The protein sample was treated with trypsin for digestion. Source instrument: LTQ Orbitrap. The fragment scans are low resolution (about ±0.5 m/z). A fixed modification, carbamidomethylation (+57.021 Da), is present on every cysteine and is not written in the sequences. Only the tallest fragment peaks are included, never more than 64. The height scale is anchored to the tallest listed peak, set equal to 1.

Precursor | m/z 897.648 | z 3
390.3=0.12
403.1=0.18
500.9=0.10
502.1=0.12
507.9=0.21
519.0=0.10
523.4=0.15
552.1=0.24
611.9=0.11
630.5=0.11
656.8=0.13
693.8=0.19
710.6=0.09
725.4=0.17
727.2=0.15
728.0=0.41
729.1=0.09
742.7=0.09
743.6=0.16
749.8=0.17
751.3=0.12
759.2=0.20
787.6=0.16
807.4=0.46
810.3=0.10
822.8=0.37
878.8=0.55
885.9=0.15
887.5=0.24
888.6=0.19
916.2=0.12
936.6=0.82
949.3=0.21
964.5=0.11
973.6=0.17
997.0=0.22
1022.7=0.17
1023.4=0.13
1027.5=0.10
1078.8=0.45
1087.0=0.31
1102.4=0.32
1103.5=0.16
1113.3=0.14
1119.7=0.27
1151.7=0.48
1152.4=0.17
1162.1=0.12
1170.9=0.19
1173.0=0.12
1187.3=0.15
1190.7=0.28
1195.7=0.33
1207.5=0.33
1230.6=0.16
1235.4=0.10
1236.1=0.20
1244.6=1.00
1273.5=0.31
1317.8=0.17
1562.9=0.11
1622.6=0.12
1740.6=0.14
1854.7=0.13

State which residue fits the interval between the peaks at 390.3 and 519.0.
The match is glutamate (E): gap 128.7, residue mass 129.0.

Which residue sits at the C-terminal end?
K, lysine.

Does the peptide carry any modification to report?
Yes; phosphorylation on S6.

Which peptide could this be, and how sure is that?
RGGGGS[Phospho]EEGEDEDEEEEGDEEGEGK (confidence 0.99)

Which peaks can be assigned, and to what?
390.3 y4+, 519.0 y5+, 949.3 y9+, 1207.5 y11+, 552.1 b6+, 810.3 b8+, 742.7 b14++, 807.4 b15++, 936.6 b17++, 1022.7 b19++, 1087.0 b20++, 1151.7 b21++, 1244.6 b23++, 997.0 y18-H2O++, 1162.1 y22-H3PO4++, 1230.6 y23-H2O++, 611.9 b12-H2O++, 693.8 b14-H3PO4++, 822.8 b16-H3PO4++, 887.5 b17-H3PO4++, 916.2 b18-H3PO4++, 973.6 b19-H3PO4++, 1102.4 b21-H3PO4++, 1170.9 b22-H2O++, 1195.7 b23-H3PO4++, 1235.4 b23-H2O++

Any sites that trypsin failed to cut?
1: after R1.

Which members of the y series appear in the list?
y4, y5, y9 and y11.

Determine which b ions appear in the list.
b6, b8, b14, b15, b17, b19, b20, b21 and b23.

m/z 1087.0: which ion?
m/z 1087.0 is b20++: the first 20 residues (RGGGGSEEGEDEDEEEEGDE), charge 2+.